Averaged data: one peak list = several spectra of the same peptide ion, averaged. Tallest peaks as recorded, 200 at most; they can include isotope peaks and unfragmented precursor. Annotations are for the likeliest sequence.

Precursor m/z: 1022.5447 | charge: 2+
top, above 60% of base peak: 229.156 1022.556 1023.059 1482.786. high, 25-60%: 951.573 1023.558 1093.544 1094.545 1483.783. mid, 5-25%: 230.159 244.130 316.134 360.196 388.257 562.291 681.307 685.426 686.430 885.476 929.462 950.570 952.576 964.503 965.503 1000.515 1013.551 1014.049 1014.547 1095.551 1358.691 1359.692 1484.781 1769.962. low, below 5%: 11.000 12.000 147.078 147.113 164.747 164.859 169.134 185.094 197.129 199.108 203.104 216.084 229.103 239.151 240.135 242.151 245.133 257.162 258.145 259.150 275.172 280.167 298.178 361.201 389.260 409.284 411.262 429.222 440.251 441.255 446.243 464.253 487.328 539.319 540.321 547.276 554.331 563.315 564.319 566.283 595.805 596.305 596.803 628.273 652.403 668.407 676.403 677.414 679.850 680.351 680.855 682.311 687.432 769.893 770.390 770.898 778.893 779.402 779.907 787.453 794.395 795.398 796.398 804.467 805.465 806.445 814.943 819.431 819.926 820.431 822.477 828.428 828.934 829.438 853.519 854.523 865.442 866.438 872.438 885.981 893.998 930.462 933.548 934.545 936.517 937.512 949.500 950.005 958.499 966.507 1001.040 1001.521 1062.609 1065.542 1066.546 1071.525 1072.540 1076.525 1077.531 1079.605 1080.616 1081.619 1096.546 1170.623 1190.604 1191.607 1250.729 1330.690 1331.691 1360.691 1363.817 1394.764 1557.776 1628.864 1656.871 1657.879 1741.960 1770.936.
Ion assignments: 147.113 [y1], 257.162 [y2-H2O], 258.145 [y2-NH3], 259.150 [y2-NH3 isotope], 275.172 [y2], 280.167 [int PTV-H2O], 298.178 [int PTV], 388.257 [y3], 389.260 [y3 isotope], 411.262 [int PTVL], 464.253 [int PPAPT], 487.328 [y4], 539.319 [int PTVLQ], 596.305 [b11(2+)], 596.803 [b11(2+) isotope], 668.407 [y6-NH3], 680.351 [b13(2+)], 680.855 [b13(2+) isotope], 685.426 [y6], 686.430 [y6 isotope], 687.432 [y6 2nd isotope], 770.390 [b15-H2O(2+)], 770.898 [b15-H2O(2+) isotope], 779.402 [b15(2+)], 779.907 [b15(2+) isotope], 819.926 [b16-H2O(2+)], 820.431 [b16-H2O(2+) isotope], 828.934 [b16(2+)], 829.438 [b16(2+) isotope], 853.519 [y8], 854.523 [y8 isotope], 885.476 [b17(2+)], 885.981 [b17(2+) isotope], 933.548 [y9-NH3], 934.545 [y9-NH3 isotope], 949.500 [b18(2+)], 950.005 [b18(2+) isotope], 950.570 [y9], 951.573 [y9 isotope], 952.576 [y9 2nd isotope], 965.503 [b9], 966.507 [b9 isotope], 1013.551 [parent-H2O(2+)], 1014.049 [parent-NH3(2+)], 1014.547 [parent-NH3(2+) isotope], 1022.556 [parent(2+)], 1023.059 [parent(2+) isotope], 1023.558 [parent(2+) 2nd isotope], 1062.609 [y10-NH3], 1066.546 [a10], 1076.525 [b10-H2O], 1077.531 [b10-NH3], 1079.605 [y10], 1080.616 [y10 isotope], 1081.619 [y10 2nd isotope], 1094.545 [b10], 1095.551 [b10 isotope], 1096.546 [b10 2nd isotope], 1191.607 [b11], 1331.691 [a13], 1359.692 [b13], 1360.691 [b13 isotope], 1557.776 [b15], 1628.864 [a16], 1656.871 [b16], 1657.879 [b16 isotope], 1741.960 [a17], 1769.962 [b17], 1770.936 [y16]
Likeliest peptide: TGN(deam)RHDLAVEPPAPTVLQK
Estimated probability: 0.99
Molecular formula: C89H146N26O29 | Matched intensity: 52% | Backbone bonds with an ion: 9 of 18 | Source protein: Phosphopentomutase (deoB, P0A6K6) | Protein positions: 227-245 | Protein's organism: Escherichia coli | Order not shown by the fragments: T1-N3, R4-V9, P12-A13, P14-T15

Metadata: Sample origin: Escherichia coli. Fragmentation | HCD.